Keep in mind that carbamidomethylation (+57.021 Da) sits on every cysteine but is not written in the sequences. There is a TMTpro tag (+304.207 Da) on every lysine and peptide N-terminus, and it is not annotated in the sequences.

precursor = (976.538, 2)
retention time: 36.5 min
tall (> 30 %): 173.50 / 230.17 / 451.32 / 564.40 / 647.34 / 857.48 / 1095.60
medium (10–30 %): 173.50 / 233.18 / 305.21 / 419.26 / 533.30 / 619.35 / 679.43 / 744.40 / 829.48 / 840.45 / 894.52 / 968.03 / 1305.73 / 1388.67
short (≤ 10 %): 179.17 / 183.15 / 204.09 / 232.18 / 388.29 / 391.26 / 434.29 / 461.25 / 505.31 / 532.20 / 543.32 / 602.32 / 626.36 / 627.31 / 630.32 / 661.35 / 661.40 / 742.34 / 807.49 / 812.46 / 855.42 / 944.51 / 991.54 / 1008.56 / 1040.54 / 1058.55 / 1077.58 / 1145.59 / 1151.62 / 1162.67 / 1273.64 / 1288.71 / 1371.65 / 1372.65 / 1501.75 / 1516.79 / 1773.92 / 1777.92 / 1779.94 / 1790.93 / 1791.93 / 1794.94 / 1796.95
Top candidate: NNNPISNSQDIK [firm]
Bond coverage: 11 of 11
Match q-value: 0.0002
Ion assignments:
ion	m/z
whole tag	305.21
a1	391.26
b1	419.26
y1-17	434.29
y1	451.32
a2	505.31
b2	533.30
y2	564.40
a3	619.35
int. PISNSQ	627.31
b3-17	630.32
b3	647.34
y3	679.43
b4	744.40
y4	807.49
a5	829.48
b5-17	840.45
b5	857.48
y5	894.52
b6	944.51
parent-17^2	968.03
y6-17	991.54
y6	1008.56
b7-18	1040.54
b7	1058.55
y7-18	1077.58
y7	1095.60
b8	1145.59
b9	1273.64
y9-17	1288.71
y9	1305.73
b10-17	1371.65
b10-17+i	1372.65
b10	1388.67
b11	1501.75
y11-17	1516.79

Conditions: The sample was obtained from Rattus norvegicus. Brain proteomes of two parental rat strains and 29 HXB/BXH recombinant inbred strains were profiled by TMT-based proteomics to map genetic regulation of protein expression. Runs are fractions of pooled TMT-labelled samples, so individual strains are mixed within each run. Cleavage enzyme: trypsin. Which instrument and fragmentation? Orbitrap Fusion and HCD.